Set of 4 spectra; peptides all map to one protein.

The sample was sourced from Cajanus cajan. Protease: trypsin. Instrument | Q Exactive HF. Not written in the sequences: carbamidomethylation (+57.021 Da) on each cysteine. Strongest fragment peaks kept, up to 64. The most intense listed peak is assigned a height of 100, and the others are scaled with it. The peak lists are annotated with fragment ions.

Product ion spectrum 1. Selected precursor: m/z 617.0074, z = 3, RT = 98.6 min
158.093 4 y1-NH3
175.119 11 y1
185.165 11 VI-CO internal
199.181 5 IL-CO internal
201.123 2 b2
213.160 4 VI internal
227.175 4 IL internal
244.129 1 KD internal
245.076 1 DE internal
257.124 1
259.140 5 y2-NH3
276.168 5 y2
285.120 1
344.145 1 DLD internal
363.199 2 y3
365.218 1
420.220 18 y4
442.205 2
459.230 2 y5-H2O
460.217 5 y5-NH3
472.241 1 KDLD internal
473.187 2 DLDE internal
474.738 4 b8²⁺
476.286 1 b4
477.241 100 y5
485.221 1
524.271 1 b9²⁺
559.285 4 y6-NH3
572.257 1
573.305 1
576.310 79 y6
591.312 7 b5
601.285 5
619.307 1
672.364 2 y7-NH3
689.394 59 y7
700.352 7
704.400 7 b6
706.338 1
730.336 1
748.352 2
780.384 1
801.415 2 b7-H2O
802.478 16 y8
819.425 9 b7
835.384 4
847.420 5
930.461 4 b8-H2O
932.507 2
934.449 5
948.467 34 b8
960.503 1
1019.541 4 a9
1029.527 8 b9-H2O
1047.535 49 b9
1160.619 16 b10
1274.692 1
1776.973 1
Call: LSFKDLDEVILVGGSTR
Match probability: 0.99
Also possible: -

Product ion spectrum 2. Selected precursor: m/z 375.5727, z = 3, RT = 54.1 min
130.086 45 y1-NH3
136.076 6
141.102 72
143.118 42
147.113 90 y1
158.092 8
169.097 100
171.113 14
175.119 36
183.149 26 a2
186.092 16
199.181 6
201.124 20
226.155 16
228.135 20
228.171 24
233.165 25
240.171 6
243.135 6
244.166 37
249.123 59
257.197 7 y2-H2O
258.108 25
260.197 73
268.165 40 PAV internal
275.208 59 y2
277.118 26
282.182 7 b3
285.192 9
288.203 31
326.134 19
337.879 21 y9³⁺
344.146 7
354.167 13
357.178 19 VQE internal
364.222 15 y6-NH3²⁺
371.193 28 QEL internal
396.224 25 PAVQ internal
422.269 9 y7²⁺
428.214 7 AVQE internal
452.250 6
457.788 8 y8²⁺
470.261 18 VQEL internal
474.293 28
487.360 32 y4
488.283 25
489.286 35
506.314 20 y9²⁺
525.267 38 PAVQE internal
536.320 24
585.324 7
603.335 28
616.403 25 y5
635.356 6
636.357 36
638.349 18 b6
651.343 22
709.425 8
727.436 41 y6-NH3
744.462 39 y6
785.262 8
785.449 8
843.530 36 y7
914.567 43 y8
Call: IPAVQELVKK
Match probability: 0.99
Also possible: -

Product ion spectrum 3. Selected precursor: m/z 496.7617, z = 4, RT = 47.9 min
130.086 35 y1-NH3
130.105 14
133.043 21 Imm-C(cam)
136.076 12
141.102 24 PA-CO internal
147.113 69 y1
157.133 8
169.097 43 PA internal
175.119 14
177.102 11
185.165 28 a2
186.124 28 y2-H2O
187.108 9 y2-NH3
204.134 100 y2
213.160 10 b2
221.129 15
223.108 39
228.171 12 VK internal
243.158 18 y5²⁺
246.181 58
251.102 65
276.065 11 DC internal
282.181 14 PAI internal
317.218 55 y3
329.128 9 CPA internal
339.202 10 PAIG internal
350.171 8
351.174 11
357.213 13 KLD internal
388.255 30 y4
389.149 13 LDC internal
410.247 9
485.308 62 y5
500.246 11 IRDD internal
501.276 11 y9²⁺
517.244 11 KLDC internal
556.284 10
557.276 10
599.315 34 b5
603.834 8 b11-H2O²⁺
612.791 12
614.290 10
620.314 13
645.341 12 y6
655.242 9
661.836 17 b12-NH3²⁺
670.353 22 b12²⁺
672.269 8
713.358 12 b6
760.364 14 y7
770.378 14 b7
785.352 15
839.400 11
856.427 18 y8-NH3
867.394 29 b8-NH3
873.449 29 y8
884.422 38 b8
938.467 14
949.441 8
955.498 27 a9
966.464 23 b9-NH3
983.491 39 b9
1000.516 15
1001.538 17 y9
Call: VIRDDNGNVKLDCPAIGK
Match probability: 0.99
Also possible: -

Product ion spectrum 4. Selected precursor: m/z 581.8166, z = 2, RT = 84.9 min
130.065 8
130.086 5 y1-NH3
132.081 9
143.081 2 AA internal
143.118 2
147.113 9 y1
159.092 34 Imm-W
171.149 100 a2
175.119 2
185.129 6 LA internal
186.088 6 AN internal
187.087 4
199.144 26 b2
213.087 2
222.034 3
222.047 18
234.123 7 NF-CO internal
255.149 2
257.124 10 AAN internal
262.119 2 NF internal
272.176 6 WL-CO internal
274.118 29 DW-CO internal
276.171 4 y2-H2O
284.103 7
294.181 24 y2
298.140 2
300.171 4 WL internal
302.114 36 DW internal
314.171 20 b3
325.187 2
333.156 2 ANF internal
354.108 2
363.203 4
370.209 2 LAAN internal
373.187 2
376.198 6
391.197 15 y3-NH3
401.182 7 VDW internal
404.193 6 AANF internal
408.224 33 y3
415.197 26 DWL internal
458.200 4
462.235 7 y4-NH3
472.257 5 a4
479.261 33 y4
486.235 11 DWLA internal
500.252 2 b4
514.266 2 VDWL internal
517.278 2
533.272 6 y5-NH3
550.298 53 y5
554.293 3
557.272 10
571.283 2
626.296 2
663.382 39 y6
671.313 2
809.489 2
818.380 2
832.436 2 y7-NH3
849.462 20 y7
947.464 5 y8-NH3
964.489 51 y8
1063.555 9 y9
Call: VVDWLAANFK
Match probability: 0.99
Also possible: -

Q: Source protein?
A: Stromal 70 kDa heat shock-related protein, chloroplastic (KK1_017786, A0A151T835).

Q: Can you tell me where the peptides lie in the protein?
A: VIRDDNGNVKLDCPAIGK (140-157), VVDWLAANFK (280-289), LSFKDLDEVILVGGSTR (373-389), IPAVQELVKK (390-399).

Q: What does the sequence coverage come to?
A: 55 of 689 residues covered (8%).